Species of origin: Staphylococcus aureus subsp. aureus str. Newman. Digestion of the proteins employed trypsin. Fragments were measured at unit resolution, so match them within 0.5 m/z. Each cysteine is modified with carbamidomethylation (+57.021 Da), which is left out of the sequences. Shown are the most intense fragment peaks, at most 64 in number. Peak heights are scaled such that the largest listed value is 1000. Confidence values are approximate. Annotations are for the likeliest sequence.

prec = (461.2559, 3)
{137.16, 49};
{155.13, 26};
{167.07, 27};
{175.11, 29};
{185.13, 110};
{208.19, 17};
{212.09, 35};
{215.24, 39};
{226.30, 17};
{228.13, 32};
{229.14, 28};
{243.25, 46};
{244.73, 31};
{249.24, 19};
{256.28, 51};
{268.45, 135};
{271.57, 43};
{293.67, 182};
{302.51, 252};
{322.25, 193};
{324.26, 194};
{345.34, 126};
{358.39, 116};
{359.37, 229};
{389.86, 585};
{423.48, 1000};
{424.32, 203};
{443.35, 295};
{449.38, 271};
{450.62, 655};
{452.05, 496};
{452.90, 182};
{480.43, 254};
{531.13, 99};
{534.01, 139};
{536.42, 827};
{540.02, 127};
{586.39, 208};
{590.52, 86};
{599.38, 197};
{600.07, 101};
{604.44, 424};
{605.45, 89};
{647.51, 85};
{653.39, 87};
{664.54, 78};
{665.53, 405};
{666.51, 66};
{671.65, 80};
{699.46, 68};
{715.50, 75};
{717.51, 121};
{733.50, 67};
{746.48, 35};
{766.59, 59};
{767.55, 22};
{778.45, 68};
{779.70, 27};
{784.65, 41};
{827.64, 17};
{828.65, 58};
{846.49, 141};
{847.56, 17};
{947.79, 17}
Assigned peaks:
- y1, 185.13
- y2, 322.25
- y3, 423.48
- y4, 536.42
- y5, 665.53
- y6, 778.45
- y6 2+, 389.86
- b5, 604.44
- b6, 717.51
- b6 2+, 359.37
- b7, 846.49
- b8 2+, 480.43
- b9 2+, 531.13
- b10 2+, 599.38
- y5-H2O 2+, 324.26
- b5-H2O, 586.39
- b6-H2O, 699.46
- b10-H2O 2+, 590.52
- y3 isotope, 424.32
- b5 isotope, 605.45
- y5 isotope, 666.51
- b7 isotope, 847.56
Leading candidate: K(+8)R(+10)GEDIELTHR(+10) (0.99)
Calculated mass: 1380.7468 Da
Precursor mass error: -0.7 ppm
Matched intensity: 56%
Organism: Staphylococcus aureus
Precursor neutral mass: 1380.746 Da
Stretches of unproven order: K1-D5